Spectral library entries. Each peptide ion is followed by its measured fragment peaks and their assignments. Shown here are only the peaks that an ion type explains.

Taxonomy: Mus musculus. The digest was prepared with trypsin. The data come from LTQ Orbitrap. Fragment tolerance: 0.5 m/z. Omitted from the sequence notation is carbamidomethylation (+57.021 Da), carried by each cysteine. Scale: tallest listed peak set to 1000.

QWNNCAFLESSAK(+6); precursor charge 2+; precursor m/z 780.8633
(771.80; 1000) prec-18^2 | (398.22; 133) y4 | (527.38; 73) y5 | (858.55; 68) y8 | (686.19; 61) b5-17 | (640.42; 60) y6 |
(1018.52; 44) y9 | (1246.64; 39) y11 | (904.38; 38) b7-17 | (905.34; 26) b7-17 isotope
Estimated probability: 99%

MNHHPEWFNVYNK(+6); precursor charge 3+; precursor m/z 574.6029
(601.91; 1000) y9^2 | (739.15; 816) y11^2 | (646.92; 474) b10^2 | (430.30; 445) y3 | (976.43; 422) y7 | (520.28; 382) b4 |
(795.95; 358) y12^2 | (790.52; 299) y6 | (531.28; 237) y12^3 or b8-18^2 | (373.84; 233) b6^2 | (643.37; 203) y5 | (529.35; 201) y4 |
(540.19; 197) b8^2 | (728.48; 188) b11^2 | (466.80; 179) b7^2
Estimated probability: 99%

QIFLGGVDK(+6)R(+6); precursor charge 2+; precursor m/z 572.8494
(564.00; 1000) prec-18^2 | (315.28; 171) y2 | (643.45; 38) y6 | (903.57; 35) y8 | (756.53; 21) y7 | (181.25; 14) y1
Estimated probability: 99%

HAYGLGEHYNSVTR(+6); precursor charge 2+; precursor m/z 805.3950
(701.54; 1000) y12^2 | (796.51; 796) prec-18^2 | (1238.63; 794) y11 | (1068.50; 674) y9 | (1401.73; 651) y12 | (354.16; 446) b3-18 |
(882.44; 438) y7 | (736.95; 433) y13^2 | (1402.74; 301) y12 isotope | (1239.61; 291) y11 isotope | (728.22; 235) b7 or y13-18^2 | (745.43; 226) y6 |
(1069.46; 185) y9 isotope | (542.41; 181) b5 | (1011.53; 161) y8 | (582.35; 151) y5 | (883.50; 150) y7 isotope | (1181.57; 127) y10 |
(865.33; 115) b8 | (1028.42; 99) b9 | (715.43; 83) b13^2 | (514.26; 79) a5 | (746.43; 73) y6 isotope | (692.61; 72) y12-18^2 |
(372.23; 65) b3 | (468.41; 64) y4 | (1383.54; 58) y12-18
Estimated probability: 99%

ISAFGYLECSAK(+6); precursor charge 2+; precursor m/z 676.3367
(933.48; 1000) y8 | (667.44; 514) prec-18^2 | (713.46; 435) y6 | (1151.54; 412) y10 | (1080.46; 388) y9 | (600.36; 375) y5 |
(576.27; 278) y10^2 | (876.43; 269) y7 | (639.26; 260) b6 | (471.27; 204) y4 | (254.22; 149) b3-18 | (391.18; 143) a4 |
(752.41; 124) b7
Estimated probability: 99%